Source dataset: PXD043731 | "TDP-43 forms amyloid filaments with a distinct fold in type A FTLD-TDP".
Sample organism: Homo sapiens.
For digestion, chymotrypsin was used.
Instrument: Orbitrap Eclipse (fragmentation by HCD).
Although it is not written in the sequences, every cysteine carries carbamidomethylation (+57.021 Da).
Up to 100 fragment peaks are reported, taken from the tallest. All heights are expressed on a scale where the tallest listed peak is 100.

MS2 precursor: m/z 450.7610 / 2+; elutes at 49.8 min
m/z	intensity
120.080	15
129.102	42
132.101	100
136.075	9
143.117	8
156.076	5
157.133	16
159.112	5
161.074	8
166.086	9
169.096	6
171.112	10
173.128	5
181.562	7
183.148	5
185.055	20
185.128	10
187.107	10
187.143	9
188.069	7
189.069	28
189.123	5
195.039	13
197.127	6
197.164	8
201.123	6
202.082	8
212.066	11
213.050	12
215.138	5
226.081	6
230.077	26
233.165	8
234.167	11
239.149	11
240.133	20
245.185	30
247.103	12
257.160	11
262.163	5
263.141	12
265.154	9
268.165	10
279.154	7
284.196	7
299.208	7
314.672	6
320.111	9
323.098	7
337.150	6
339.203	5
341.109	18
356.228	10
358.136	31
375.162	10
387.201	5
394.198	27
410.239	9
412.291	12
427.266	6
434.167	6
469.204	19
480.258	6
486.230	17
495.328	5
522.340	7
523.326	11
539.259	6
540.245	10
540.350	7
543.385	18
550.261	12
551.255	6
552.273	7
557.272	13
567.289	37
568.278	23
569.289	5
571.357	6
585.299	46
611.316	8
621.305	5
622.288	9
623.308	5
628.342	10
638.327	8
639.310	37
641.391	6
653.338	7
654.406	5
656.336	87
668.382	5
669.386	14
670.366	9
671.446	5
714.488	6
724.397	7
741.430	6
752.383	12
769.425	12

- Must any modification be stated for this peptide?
  No, nothing to report.

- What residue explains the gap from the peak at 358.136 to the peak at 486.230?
  The spacing of 128.094 matches lysine (K), whose residue mass is 128.095.

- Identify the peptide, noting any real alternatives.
  DNQKVALL (0.99)

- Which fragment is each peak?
  132.101,y1+
245.185,y2+
543.385,y5+
671.446,y6+
230.077,b2+
358.136,b3+
486.230,b4+
585.299,b5+
656.336,b6+
769.425,b7+
212.066,b2-H2O+
213.050,b2-NH3+
341.109,b3-NH3+
469.204,b4-NH3+
567.289,b5-H2O+
568.278,b5-NH3+
638.327,b6-H2O+
639.310,b6-NH3+
202.082,a2+
628.342,a6+
741.430,a7+
143.117,int(VA-CO)
157.133,int(AL-CO)
171.112,int(VA)
185.128,int(AL)
257.160,int(QK)
284.196,int(VAL)
299.208,int(KVA)
356.228,int(QKV)
412.291,int(KVAL)
427.266,int(QKVA)

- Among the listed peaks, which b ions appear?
  b2, b3, b4, b5, b6 and b7.

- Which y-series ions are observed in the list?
  y1, y2, y5 and y6.

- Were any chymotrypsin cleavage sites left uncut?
  The missed-cleavage count is 1, with no cut after L7.

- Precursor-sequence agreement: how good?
  The calculated m/z equals 450.7611; accordingly, the error equals -0.2 ppm.